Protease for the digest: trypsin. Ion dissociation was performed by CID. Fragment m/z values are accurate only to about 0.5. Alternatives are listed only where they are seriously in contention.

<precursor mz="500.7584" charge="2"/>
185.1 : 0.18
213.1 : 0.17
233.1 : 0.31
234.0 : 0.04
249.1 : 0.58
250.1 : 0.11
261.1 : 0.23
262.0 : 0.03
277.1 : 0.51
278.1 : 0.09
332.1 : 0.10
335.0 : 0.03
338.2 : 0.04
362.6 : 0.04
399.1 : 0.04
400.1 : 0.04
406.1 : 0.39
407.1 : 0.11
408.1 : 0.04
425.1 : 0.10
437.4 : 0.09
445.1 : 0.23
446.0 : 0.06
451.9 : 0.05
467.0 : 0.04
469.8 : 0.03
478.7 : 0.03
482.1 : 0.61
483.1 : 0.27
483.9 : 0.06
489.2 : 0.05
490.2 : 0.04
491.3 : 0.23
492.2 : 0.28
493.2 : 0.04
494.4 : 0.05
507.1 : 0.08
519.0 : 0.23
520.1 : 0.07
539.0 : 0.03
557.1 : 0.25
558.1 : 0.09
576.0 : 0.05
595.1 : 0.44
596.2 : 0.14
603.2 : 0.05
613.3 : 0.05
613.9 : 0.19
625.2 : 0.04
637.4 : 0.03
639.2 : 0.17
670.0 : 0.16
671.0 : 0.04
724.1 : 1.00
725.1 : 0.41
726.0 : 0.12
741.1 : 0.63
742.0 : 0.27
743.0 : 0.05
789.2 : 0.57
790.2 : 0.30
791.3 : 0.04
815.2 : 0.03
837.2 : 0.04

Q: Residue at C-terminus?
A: Arginine (R).

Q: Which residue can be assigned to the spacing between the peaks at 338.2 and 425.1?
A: Gap 86.9: serine (S), residue mass 87.0.

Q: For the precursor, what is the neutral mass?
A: 999.502 Da, obtained as 2 × (m/z − 1.00728).

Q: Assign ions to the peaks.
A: 338.2: y2, 425.1: y3, 482.1: y4, 595.1: y5, 724.1: y6, 362.6: y6^2, 837.2: y7, 277.1: b2, 406.1: b3, 519.0: b4, 249.1: a2, 407.1: b3 isotope, 483.1: y4 isotope, 520.1: b4 isotope, 596.2: y5 isotope, 725.1: y6 isotope

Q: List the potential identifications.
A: YLEIGSYR
Match probability: 0.99

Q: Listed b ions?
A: b2, b3 and b4.